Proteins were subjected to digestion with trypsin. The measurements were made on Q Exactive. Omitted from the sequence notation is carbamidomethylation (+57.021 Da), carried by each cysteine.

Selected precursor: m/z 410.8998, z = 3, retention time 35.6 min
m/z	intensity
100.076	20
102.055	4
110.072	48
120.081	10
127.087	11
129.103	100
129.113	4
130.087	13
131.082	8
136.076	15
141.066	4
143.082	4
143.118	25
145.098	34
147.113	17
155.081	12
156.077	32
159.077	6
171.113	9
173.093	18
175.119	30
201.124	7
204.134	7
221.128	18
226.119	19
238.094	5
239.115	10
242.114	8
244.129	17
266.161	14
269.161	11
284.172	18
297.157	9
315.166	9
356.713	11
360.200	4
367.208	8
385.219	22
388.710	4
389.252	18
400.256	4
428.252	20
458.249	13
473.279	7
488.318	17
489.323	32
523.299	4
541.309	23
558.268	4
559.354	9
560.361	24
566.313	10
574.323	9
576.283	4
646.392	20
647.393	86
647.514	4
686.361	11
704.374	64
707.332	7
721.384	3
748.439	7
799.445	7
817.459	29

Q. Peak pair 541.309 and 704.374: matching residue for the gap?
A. The gap equals 163.065 and corresponds to tyrosine (Y), which has a residue mass of 163.063.

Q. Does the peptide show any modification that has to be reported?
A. None.

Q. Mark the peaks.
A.
147.113 y1 +K
284.172 y2 +H
385.219 y3 +T
541.309 y5 +GV
704.374 y6 +Y
817.459 y7 +I
473.279 y8(2+) +K
566.313 y10(2+) +AD
171.113 b2 +VA
129.103 y1-H2O
130.087 y1-NH3
266.161 y2-H2O
367.208 y3-H2O
523.299 y5-H2O
686.361 y6-H2O
799.445 y7-H2O
143.118 a2
315.166 int. ADK
428.252 int. ADKI
110.072 imm. H
136.076 imm. Y

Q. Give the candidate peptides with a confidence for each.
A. VADKIYGVTHK
Reliability: confident
Other contenders: none

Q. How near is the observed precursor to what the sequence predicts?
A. Referenced to the computed m/z of 410.8996, the error is +0.6 ppm.

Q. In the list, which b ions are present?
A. b2.